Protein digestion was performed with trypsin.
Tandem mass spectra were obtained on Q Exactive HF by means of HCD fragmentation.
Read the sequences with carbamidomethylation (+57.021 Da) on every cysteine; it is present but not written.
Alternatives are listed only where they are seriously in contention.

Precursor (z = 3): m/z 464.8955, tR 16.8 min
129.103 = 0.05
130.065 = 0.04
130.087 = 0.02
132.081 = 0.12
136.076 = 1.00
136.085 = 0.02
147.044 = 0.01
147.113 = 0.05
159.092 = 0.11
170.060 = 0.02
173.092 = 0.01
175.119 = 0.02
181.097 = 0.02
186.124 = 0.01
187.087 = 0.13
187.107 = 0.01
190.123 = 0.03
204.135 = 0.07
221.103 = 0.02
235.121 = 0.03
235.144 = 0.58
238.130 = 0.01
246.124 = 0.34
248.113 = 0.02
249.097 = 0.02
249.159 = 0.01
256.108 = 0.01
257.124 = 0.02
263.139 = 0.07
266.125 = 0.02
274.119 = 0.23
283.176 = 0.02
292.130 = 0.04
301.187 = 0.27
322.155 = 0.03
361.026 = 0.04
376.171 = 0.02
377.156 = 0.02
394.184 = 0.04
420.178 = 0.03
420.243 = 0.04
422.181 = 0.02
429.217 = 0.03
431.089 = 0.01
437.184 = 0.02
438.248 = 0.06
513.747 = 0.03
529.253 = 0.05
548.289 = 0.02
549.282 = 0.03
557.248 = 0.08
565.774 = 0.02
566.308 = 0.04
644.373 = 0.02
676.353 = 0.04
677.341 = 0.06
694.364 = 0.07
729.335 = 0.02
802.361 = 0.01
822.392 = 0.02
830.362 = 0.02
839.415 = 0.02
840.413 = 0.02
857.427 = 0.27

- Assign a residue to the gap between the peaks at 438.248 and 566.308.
  Peak-to-peak difference 128.060; matches glutamine (Q), residue mass 128.059.

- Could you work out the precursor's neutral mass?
  1391.665 Da, from (m/z − 1.00728) × 3.

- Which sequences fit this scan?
  YVSWYQQHPGK
Posterior probability: 0.99
Competing matches: nothing close

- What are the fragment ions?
  147.113 -> y1, 204.135 -> y2, 301.187 -> y3, 438.248 -> y4, 566.308 -> y5, 694.364 -> y6, 857.427 -> y7, 429.217 -> y7++, 565.774 -> y9++, 263.139 -> b2, 129.103 -> y1-H2O, 130.087 -> y1-NH3, 186.124 -> y2-H2O, 187.107 -> y2-NH3, 283.176 -> y3-H2O, 549.282 -> y5-NH3, 677.341 -> y6-NH3, 513.747 -> y8-NH3++, 235.144 -> a2, 235.121 -> internal HP, 238.130 -> internal QH-CO, 246.124 -> internal SW-CO, 256.108 -> internal SW-H2O, 257.124 -> internal QQ, 266.125 -> internal QH, 274.119 -> internal SW, 292.130 -> internal YQ, 394.184 -> internal QQH, 437.184 -> internal SWY, 557.248 -> internal YQQH, 136.076 -> imm(Y), 159.092 -> imm(W)

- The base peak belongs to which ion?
  The signal at m/z 136.076 corresponds to imm(Y), namely the immonium ion of tyrosine.